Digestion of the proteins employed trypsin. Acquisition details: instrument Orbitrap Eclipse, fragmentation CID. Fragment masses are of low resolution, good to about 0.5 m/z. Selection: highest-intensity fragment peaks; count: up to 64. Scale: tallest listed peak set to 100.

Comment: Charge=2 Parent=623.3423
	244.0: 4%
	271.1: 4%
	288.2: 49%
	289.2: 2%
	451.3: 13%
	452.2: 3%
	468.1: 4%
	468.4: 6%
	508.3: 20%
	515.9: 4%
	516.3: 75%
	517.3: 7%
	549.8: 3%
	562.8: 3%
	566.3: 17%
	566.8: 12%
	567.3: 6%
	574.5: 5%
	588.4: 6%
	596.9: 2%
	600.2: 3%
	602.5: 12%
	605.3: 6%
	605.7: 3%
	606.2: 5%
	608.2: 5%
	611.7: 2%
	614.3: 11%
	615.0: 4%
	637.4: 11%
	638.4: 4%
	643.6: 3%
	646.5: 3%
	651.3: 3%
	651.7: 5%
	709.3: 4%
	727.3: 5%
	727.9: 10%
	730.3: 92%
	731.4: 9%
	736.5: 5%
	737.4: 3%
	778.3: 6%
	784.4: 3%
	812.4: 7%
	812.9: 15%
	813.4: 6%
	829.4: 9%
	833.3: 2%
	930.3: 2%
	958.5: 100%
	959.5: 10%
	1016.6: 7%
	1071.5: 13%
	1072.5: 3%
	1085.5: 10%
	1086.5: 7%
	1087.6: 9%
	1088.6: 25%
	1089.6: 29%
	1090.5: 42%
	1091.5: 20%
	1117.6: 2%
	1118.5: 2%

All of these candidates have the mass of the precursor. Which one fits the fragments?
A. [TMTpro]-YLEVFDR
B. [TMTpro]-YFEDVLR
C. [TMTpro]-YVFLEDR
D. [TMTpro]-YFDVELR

Answer: D
Matching the b and y ions to the spectrum gives 3 for A, 6 for B, 4 for C and 9 for D.

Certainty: probable
Peak annotations: 271.1: y2-NH3 | 288.2: y2 | 516.3: y4 | 517.3: y4 13C | 730.3: b3 | 731.4: b3 13C | 778.3: y6 | 829.4: b4 | 958.5: b5 | 959.5: b5 13C | 1071.5: b6 | 1072.5: b6 13C